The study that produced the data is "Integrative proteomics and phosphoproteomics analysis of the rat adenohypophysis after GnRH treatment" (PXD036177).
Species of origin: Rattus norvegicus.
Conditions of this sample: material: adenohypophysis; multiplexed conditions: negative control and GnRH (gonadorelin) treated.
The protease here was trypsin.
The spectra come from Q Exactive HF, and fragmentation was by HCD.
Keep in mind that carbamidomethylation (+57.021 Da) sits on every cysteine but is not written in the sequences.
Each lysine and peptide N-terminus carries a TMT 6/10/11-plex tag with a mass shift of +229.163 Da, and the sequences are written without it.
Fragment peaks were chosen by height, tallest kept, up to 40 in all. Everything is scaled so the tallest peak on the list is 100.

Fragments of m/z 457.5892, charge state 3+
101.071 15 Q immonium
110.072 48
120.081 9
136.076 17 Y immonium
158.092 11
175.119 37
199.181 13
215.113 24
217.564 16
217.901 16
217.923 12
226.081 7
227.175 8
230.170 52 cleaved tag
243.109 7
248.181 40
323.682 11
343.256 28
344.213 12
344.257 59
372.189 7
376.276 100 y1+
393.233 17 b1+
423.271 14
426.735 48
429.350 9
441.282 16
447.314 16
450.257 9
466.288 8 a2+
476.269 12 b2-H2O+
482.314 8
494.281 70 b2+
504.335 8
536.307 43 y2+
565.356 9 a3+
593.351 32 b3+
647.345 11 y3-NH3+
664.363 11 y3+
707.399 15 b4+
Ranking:
#1 YTVNQCK	almost certain, 99%
Modified residues: only the fixed ones
Monoisotopic mass: 1369.7430 Da
Precursor error: +2.0 ppm
Explained intensity: 45%
Source protein: Ceruloplasmin (Cp, P13635)
Residues: 707-713
Neutral mass: 1369.746 Da